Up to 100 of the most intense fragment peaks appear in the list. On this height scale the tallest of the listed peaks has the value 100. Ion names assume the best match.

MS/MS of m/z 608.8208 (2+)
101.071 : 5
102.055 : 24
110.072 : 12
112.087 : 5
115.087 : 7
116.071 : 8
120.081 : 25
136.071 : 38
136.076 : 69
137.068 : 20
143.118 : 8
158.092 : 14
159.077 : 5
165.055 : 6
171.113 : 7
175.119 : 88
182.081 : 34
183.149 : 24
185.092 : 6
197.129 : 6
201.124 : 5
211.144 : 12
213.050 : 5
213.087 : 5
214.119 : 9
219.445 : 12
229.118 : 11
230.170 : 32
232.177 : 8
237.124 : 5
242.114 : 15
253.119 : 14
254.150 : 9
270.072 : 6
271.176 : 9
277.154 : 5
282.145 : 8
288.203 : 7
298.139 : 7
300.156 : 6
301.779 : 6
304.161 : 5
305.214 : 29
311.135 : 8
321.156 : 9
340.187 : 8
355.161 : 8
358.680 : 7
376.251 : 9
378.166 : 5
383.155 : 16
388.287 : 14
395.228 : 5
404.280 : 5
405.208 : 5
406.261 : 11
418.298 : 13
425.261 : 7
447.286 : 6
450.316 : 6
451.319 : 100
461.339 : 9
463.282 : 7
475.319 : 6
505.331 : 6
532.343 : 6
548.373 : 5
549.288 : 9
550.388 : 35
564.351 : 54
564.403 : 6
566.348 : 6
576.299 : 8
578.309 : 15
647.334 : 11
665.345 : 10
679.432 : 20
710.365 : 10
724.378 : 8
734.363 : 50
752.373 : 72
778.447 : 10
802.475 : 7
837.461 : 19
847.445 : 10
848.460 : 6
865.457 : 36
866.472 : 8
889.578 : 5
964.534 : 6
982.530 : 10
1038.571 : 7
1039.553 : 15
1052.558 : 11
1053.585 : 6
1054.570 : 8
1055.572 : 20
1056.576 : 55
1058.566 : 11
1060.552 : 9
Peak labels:
182.081  y1
253.119  y2
406.261  b1
463.282  b2
578.309  b3
665.345  b4
752.373  b5
865.457  b6
964.534  b7
647.334  b4-H2O
734.363  b5-H2O
847.445  b6-H2O
724.378  a5
837.461  a6
136.076  imm. Y
305.214  tag ion
Leading candidate: (+304.21)-TGDSSLVAY, probability 0.99
PTMs: a TMTpro tag on the N-terminus
Calculated monoisotopic mass: 1215.6308 Da
Bond coverage: 8 of 8
Precursor neutral mass: 1215.627 Da
Order not fixed by the main ion series: none

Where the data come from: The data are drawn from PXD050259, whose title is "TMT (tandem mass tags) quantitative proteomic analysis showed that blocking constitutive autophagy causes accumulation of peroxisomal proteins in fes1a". Species sampled: Arabidopsis thaliana. The study asks how autophagy contributes to acquired thermotolerance in Arabidopsis lacking the HSP70 co-chaperone FES1a. atg7 and atg7 fes1a seedlings were heat-acclimated, exposed to lethal heat stress and allowed to recover for 24 h, with unstressed seedlings as controls, in three biological replicates. Proteomes were compared by TMT quantitative proteomics. Recorded for this sample: material: seedlings; medium: MS solid medium. The proteins had been digested by trypsin. MS2 spectra: HCD, acquired on Q Exactive HF.